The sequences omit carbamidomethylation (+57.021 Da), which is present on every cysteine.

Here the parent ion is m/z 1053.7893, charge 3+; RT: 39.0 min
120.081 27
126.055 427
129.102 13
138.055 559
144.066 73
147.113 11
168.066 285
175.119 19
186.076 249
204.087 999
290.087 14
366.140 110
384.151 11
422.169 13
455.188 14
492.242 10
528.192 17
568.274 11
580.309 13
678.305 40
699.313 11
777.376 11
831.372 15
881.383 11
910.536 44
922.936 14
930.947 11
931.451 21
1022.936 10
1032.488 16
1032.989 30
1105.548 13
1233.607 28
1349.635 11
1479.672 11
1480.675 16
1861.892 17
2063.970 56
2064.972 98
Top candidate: unassigned

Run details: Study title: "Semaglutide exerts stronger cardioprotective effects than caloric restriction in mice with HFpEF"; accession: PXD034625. The analysed material came from Mus musculus. Proteins were proteolysed with trypsin. Ions fragmented via HCD.